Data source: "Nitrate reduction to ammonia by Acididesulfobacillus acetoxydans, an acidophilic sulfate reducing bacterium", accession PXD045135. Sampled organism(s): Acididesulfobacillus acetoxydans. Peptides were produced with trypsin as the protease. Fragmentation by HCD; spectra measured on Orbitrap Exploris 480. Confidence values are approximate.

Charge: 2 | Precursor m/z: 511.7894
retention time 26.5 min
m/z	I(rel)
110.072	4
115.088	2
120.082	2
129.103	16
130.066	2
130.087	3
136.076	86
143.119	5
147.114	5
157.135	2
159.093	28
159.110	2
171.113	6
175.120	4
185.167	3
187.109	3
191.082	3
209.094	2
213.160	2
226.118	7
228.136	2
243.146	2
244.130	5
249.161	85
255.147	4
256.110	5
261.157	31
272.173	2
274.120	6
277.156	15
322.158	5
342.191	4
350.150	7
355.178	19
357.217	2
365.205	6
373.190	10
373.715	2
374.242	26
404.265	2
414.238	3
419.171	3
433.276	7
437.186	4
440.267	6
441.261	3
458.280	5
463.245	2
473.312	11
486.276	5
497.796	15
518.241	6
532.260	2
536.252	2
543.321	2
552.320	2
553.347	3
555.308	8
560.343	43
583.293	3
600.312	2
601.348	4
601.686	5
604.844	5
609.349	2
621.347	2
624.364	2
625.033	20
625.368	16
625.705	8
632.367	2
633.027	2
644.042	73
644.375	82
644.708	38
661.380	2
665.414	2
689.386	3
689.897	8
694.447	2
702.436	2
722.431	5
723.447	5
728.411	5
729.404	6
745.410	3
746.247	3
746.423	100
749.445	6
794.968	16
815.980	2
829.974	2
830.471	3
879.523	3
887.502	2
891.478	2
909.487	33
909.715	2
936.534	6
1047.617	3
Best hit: IYWSVINK
Posterior probability: 0.99
Modified residues: none
Share of listed intensity explained: 57%
From protein: CTP synthase (pyrG, A0A8S0XAF1)
Organism: Acididesulfobacillus acetoxydans
Measured neutral mass: 1021.564 Da
Labelled peaks:
* 746.423 = y6
* 136.076 = imm Y
* 249.161 = a2
* 560.343 = y5
* 909.487 = y7
* 261.157 = y2
* 159.093 = imm W
* 374.242 = y3
* 355.178 = internal WSV-H2O
* 129.103 = y1-H2O
* 277.156 = b2
* 473.312 = y4
* 373.190 = internal WSV
* 350.150 = internal YW
* 274.120 = internal WS
* 365.205 = y6-NH3 2+
* 729.404 = y6-NH3
* 147.114 = y1
* 244.130 = y2-NH3
* 322.158 = internal YW-CO
* 256.110 = internal WS-H2O
* 728.411 = y6-H2O
* 486.276 = internal WSVI
* 437.186 = internal YWS
* 419.171 = internal YWS-H2O
* 130.087 = y1-NH3
* 187.109 = internal SV
* 414.238 = internal SVIN
* 185.167 = internal VI-CO
* 228.136 = internal IN
* 243.146 = y2-H2O
* 536.252 = internal YWSV
* 357.217 = y3-NH3
* 891.478 = y7-H2O
* 373.715 = y6 2+
* 543.321 = y5-NH3
* 532.260 = b4-H2O
* 213.160 = internal VI